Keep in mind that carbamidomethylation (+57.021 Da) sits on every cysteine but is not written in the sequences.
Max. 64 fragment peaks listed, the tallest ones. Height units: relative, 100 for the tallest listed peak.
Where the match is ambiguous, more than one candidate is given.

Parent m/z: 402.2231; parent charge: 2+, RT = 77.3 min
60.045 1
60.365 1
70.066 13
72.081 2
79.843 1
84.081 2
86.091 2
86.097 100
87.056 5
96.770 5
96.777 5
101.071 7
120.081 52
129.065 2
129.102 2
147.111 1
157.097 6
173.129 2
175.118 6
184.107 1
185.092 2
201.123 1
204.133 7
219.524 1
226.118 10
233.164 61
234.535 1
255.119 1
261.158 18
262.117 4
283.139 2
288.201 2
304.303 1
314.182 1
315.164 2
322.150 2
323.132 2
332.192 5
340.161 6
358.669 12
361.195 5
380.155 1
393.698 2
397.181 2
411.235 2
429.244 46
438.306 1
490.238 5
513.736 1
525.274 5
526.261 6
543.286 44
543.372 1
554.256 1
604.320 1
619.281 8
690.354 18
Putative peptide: LFNPQGK
Conf.: 0.99
Calculated mass: 802.4337 Da
Precursor mass error: -2.6 ppm
Matched intensity: 82%
Cleavages seen: 6 of 6
Neutral mass: 802.432 Da
Identified fragments: {"86.10": "immonium L/I", "233.16": "a2", "120.08": "immonium F", "429.24": "y4", "543.29": "y5", "261.16": "b2", "690.35": "y6", "70.07": "immonium P", "226.12": "int. PQ", "101.07": "immonium Q", "204.13": "y2", "526.26": "y5-NH3", "340.16": "int. NPQ", "332.19": "y3", "87.06": "immonium N", "262.12": "int. FN", "129.10": "y1-H2O", "315.16": "y3-NH3", "283.14": "int. PQG", "397.18": "int. NPQG", "84.08": "immonium K-NH3", "411.24": "y4-H2O", "147.11": "y1", "314.18": "y3-H2O"}

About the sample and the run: Protein cleavage by trypsin. Mass spectrometer Q Exactive, fragmentation HCD.